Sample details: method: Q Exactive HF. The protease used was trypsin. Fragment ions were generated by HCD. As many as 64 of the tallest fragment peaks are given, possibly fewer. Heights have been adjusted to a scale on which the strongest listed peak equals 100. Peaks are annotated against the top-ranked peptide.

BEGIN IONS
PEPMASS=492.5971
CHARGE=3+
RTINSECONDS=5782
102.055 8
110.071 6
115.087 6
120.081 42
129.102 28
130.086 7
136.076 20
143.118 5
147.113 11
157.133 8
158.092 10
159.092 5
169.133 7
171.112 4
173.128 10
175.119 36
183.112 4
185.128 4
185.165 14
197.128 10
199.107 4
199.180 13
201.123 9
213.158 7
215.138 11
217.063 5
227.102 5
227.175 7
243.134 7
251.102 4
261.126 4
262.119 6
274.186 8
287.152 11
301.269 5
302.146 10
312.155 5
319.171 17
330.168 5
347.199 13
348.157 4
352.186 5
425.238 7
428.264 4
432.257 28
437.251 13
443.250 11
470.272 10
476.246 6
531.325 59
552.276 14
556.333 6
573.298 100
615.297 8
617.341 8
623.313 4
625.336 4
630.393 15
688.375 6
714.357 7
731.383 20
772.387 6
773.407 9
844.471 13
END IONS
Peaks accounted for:
175.119 → y1
347.199 → y3
476.246 → y4
573.298 → y5
287.152 → y5 2+
773.407 → y7
243.134 → b2
330.168 → b3
443.250 → b4
556.333 → b5
158.092 → y1-NH3
312.155 → b3-H2O
425.238 → b4-H2O
772.387 → b7-H2O
215.138 → a2
348.157 → LM(+15.99)S internal
102.055 → imm(E)
Sequence: IESILM(+15.99)SLPETAR
ID confidence: 99%
Modified residues: oxidation on M6
Monoisotopic mass: 1474.7701 Da
Precursor error: -0.4 ppm
Intensity explained: 33%
Bonds covered: 9 of 12
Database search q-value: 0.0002
Order not fixed by the main ion series: I1-E2, S7-L8, T11-A12